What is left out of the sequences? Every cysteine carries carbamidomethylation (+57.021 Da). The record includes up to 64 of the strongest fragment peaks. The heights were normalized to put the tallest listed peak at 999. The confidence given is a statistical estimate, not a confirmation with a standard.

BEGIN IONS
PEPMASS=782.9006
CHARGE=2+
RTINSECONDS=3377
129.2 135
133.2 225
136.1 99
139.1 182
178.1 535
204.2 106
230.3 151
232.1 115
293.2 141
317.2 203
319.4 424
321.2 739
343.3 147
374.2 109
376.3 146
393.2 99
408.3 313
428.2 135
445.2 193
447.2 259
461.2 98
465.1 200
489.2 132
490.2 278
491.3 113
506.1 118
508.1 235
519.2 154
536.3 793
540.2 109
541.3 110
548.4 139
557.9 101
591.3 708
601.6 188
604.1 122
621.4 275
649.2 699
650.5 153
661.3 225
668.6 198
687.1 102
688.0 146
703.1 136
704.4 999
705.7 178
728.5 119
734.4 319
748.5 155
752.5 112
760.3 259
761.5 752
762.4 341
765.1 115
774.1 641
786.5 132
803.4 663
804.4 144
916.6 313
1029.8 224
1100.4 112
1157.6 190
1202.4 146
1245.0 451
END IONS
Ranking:
1. CCSGAIIVLTK(carb)SGR (90%)
PTMs: carbamylation on K11 | Calculated mass: 1563.7861 Da | Share of listed intensity explained: 56% | Organism: Mus musculus | Order taken from the database: G13-R14
Fragment matches: 133.2 -> a1, 232.1 -> y2, 293.2 -> a2, 319.4 -> y3, 321.2 -> b2, 408.3 -> b3, 447.2 -> b4-H2O, 465.1 -> b4, 490.2 -> y4, 491.3 -> y4 iso1, 508.1 -> a5, 536.3 -> b5, 591.3 -> y5, 649.2 -> b6, 703.1 -> y13(2+), 704.4 -> y6, 774.1 -> precursor-H2O(2+), 786.5 -> y7-NH3, 803.4 -> y7, 804.4 -> y7 iso1, 916.6 -> y8, 1029.8 -> y9, 1157.6 -> y11, 1245.0 -> y12

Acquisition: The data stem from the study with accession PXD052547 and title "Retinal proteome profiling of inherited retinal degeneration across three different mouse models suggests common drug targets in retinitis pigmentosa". Sampled organism(s): Mus musculus. Recorded for this sample: material: retina; genotype: RhoP23H/WT heterozygous; health: retinitis pigmentosa model (autosomal dominant). The proteins underwent trypsin digestion. Measured on Orbitrap Fusion Lumos (HCD). Fragment m/z values are accurate only to about 0.5.